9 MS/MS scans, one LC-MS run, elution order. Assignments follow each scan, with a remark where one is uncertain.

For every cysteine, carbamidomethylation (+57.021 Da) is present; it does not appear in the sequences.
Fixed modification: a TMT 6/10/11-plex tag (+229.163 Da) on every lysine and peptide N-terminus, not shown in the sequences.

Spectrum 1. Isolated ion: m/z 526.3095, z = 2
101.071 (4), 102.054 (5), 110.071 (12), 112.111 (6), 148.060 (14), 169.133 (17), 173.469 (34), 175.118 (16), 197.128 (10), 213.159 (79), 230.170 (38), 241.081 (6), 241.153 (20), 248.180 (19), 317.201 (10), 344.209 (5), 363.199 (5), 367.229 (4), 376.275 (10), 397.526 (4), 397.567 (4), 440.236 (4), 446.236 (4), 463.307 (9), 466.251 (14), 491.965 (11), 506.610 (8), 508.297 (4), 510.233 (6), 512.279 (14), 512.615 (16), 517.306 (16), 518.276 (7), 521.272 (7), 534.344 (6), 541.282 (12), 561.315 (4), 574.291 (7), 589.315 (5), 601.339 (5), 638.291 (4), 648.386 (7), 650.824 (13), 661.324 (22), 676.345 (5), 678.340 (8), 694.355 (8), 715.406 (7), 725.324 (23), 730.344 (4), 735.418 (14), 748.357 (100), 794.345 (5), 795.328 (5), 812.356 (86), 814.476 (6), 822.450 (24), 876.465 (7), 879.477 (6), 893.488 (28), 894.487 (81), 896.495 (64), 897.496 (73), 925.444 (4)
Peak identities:
376.28,y1 +K
534.34,y3 +GT
648.39,y5 +GG
735.42,y6 +S
317.20,b1 +S
518.28,b4 +SGG
676.35,b6 +GT
517.31,prec-H2O^2
230.17,intact tag
Proposed peptide: SSGGGTK
Conf.: 40%
Runners-up: none of these, probability 60%
Observed mass: 1050.604 Da

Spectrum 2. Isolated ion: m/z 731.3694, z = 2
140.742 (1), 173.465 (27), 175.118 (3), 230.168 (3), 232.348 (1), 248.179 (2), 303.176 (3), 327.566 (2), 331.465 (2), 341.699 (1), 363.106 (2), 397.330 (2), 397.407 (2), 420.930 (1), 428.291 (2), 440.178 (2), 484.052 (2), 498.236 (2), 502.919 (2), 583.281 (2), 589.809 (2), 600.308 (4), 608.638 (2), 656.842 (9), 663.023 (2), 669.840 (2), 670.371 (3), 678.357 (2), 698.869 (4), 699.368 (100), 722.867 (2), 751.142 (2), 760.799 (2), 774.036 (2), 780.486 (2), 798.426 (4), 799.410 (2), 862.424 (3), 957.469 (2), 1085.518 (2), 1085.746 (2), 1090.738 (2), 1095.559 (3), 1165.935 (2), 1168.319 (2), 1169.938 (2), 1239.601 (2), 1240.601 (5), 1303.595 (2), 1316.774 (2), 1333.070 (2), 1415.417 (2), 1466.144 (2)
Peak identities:
175.12,y1 +R
303.18,y3 +AG
600.31,y6 +PAE
799.41,y8 +AQ
957.47,y10 +SA
862.42,b6
583.28,y6-NH3
670.37,b5-CH4SO
798.43,b6-CH4SO
1095.56,b9-CH4SO
699.37,prec-CH4SO^2
230.17,intact tag
Proposed peptide: M(+15.99)QSAAQPAEAGR
Conf.: 85%
Runners-up: none of these, probability 15%
Mass error: -0.2 ppm
Observed mass: 1460.724 Da

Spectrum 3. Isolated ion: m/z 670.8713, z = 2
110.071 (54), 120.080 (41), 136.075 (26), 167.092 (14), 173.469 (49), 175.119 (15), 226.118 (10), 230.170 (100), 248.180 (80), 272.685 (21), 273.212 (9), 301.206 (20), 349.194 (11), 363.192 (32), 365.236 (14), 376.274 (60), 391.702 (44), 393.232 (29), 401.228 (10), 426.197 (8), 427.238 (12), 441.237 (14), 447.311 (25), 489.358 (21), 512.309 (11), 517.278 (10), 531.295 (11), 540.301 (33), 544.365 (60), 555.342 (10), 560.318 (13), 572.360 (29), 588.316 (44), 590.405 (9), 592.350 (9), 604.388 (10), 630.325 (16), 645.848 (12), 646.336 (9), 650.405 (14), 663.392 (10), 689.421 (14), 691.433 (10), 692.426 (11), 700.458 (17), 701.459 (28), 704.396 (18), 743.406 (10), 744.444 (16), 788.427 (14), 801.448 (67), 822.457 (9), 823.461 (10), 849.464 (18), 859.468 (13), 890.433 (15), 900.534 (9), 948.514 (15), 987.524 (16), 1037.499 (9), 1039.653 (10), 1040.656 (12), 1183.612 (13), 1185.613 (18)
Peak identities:
376.27,y1 +K
704.40,y4 +PAC
801.45,y5 +P
401.23,y5^2
948.51,y6 +F
393.23,b1 +Y
540.30,b2 +F
365.24,a1
512.31,a2
120.08,imm(F)
136.08,imm(Y)
230.17,intact tag
Proposed peptide: YFPPACK
Conf.: 50%
Runners-up: none of these, probability 50%
Observed mass: 1339.728 Da

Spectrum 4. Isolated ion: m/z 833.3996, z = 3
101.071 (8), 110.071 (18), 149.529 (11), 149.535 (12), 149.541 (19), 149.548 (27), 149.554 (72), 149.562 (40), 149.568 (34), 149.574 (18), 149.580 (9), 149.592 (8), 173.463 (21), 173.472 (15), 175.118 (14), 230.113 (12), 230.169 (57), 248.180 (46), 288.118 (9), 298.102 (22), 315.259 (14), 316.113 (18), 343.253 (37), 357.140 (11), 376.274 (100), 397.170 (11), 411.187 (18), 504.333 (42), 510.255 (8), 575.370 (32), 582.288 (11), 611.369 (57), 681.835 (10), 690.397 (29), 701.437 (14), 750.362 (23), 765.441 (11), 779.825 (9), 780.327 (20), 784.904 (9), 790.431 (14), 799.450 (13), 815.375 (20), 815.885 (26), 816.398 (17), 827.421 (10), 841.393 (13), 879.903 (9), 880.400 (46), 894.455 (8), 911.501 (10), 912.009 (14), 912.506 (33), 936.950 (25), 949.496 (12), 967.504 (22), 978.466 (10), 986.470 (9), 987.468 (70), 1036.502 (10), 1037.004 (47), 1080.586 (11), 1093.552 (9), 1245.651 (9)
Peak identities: -
Proposed peptide: no peptide assigned
Observed mass: 2497.177 Da

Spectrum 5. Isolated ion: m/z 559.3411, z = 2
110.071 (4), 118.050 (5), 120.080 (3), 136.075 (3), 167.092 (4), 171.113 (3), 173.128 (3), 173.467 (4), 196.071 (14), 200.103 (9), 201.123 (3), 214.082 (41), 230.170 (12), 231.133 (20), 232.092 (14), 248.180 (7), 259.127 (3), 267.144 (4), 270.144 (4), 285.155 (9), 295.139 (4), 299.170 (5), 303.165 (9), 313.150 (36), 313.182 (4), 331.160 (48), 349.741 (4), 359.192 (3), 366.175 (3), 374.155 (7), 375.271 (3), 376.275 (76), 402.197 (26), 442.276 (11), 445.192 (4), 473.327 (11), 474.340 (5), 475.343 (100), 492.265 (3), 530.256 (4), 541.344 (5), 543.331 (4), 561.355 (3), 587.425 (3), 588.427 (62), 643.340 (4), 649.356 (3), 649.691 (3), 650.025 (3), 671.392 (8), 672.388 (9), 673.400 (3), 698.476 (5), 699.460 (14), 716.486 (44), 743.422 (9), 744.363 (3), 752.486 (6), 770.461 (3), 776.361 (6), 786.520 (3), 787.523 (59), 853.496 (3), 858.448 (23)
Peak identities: -
Proposed peptide: not identified
Observed mass: 1116.668 Da

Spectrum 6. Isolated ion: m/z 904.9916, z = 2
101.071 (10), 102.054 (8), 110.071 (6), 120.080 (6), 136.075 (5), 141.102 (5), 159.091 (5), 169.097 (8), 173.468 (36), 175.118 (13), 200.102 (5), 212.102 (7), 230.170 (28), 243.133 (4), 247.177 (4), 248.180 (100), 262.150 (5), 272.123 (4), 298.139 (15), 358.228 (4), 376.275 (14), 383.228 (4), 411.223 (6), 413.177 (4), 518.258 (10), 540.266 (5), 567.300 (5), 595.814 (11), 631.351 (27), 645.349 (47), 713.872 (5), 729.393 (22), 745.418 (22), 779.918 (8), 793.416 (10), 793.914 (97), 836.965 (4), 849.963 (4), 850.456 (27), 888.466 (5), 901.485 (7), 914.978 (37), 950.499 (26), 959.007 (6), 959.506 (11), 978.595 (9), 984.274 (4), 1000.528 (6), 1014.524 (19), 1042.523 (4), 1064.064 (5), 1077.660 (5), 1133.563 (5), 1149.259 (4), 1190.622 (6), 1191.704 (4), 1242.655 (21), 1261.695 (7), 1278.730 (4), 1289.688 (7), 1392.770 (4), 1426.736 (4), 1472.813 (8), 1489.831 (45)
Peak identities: -
Proposed peptide: no confident match
Observed mass: 1807.969 Da

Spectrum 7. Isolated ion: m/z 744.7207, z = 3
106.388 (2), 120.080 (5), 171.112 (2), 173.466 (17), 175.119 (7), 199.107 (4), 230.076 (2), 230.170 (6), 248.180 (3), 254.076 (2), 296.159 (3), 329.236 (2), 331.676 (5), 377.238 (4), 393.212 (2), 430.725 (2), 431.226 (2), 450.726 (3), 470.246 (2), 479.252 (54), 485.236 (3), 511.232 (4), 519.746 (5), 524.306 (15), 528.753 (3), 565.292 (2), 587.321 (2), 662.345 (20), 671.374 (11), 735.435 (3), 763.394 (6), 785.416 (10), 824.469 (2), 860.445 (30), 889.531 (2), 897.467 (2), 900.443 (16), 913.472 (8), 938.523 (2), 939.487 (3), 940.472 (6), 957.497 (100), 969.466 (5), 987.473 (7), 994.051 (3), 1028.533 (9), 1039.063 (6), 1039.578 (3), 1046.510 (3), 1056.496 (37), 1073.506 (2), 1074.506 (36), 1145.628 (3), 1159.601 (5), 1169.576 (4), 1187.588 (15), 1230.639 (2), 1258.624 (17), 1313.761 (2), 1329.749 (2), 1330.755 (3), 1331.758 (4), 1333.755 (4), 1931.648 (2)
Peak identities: -
Proposed peptide: none found
Observed mass: 2231.140 Da

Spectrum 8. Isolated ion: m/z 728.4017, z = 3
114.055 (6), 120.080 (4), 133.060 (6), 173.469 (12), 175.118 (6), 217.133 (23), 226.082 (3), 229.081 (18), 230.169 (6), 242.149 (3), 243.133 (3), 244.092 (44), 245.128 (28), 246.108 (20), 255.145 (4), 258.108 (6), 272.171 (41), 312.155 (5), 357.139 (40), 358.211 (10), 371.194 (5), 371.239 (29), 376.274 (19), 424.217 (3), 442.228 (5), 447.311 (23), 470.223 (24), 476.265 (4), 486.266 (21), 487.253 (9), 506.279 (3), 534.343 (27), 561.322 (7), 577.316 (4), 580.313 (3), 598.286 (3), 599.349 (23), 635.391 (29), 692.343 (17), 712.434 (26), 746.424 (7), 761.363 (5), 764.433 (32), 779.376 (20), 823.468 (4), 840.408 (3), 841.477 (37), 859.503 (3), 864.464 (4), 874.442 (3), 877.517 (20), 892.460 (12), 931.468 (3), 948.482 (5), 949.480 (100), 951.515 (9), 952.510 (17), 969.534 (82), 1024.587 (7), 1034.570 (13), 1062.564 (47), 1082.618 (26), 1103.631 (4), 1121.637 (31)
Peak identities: -
Proposed peptide: unidentified
Observed mass: 2182.183 Da

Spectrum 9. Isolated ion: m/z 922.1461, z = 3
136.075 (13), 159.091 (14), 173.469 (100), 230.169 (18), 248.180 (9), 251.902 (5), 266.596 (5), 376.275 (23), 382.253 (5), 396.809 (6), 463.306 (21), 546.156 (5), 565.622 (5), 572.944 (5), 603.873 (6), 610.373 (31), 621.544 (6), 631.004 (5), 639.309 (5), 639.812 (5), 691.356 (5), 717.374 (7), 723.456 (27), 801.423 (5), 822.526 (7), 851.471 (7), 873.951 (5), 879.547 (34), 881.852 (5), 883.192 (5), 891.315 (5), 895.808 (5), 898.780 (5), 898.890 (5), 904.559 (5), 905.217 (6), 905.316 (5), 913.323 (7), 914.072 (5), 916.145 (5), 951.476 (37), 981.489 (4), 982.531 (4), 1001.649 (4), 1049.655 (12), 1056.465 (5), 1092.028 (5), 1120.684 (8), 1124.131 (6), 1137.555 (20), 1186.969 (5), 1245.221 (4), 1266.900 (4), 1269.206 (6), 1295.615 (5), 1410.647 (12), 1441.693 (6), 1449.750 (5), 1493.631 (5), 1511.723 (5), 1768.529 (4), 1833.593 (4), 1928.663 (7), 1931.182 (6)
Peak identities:
376.28,y1 +K
463.31,y2 +S
610.37,y3 +F
723.46,y4 +L
822.53,y5 +V
879.55,y6 +G
1049.66,y8 +GL
1120.68,y9 +A
717.37,b5
951.48,b7 +SF
1137.56,b8 +W
1295.62,b10 +SA
1410.65,b11 +D
916.15,prec-H2O^3
136.08,imm(Y)
159.09,imm(W)
230.17,intact tag
Proposed peptide: PGFADSFWSADYAAGLGVLFSK
Conf.: 99%
Runners-up: none
Mass error: -5.4 ppm
Observed mass: 2763.416 Da

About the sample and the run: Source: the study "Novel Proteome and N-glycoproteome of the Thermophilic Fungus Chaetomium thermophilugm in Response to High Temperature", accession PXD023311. Derived from Thermochaetoides thermophila. Experimental condition: strain: CGMCC 3.17990; material: mycelium; medium: CCM medium; time: 3 days growth; temperature: 30, 50 and 55 °C mixed in one TMT set; fraction: 5. Enzyme used for proteolysis: trypsin. Spectra were recorded on Q Exactive Plus using HCD fragmentation.